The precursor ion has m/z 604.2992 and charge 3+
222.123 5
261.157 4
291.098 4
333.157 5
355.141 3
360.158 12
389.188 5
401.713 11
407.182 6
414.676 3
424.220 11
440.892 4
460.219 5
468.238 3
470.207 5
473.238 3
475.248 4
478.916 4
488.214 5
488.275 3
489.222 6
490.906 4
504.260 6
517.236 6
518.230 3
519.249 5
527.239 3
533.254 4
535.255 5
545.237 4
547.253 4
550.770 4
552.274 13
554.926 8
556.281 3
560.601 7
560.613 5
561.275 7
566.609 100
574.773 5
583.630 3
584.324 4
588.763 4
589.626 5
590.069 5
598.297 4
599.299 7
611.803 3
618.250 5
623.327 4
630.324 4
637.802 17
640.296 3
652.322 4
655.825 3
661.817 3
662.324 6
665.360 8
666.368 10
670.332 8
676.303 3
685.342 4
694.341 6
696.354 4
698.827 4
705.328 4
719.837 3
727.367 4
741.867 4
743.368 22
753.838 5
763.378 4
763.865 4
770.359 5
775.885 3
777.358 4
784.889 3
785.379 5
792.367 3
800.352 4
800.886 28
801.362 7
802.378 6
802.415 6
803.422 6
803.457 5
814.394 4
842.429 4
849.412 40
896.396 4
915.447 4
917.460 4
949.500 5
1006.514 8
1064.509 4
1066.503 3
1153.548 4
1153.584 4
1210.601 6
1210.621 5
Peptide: unknown
Neutral mass: 1809.876 Da

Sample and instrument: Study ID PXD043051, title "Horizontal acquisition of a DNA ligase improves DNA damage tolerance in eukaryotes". The sample material stems from Adineta vaga. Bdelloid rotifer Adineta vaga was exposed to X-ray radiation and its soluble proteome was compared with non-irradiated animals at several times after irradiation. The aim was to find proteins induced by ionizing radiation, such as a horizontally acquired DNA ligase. Sample conditions: material: whole animal soluble protein extract. Proteins were digested with trypsin. The data come from timsTOF Pro.